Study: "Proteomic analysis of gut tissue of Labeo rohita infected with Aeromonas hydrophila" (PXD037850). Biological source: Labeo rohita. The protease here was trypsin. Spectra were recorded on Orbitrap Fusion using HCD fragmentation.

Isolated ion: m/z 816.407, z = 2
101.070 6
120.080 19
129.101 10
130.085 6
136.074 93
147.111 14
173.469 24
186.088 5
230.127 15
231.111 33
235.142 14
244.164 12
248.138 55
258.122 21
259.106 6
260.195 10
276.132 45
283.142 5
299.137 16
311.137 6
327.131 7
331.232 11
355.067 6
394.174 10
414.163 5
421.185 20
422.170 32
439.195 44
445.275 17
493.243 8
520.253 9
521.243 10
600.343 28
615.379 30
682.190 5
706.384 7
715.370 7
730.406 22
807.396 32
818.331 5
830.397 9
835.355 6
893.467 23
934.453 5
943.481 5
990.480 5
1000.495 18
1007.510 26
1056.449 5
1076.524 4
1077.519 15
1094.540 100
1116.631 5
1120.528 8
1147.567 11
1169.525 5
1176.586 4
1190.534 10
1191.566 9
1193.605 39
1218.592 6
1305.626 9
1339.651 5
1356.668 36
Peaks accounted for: y1 at 147.111; y2 at 260.195; y3 at 331.232; y4 at 445.275; y6 at 615.379; y7 at 730.406; y8 at 893.467; y9 at 1007.510; y10 at 1094.540; y11 at 1193.605; y12 at 1356.668; b2 at 276.132; b3 at 439.195; y1-18 at 129.101; y1-17 at 130.085; y9-17 at 990.480; y10-18 at 1076.524; y10-17 at 1077.519; y11-17 at 1176.586; y12-17 at 1339.651; b2-18 at 258.122; b2-17 at 259.106; b3-18 at 421.185; b3-17 at 422.170; b4-18 at 520.253; b10-18 at 1169.525; a1 at 101.070; a2 at 248.138; precursor-18^2 at 807.396; internal FY-28 at 283.142; internal FY at 311.137; immonium F at 120.080; immonium Y at 136.074
Peptide matches:
  QFYVSNYDGLNALK [very strong]
PTMs: none
Chemical formula: C75H110N18O23
Calculated mass: 1630.7991 Da
Share of listed intensity explained: 71%
Backbone bonds with an ion: 11 of 13
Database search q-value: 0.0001
Protein: Collagen alpha-6(VI) chain (H4Q32_017381, A0ABQ8LZM1)
Protein positions: 702-715
Protein's organism: Labeo rohita
Order not fixed by the main ion series: Q1-F2, G9-L10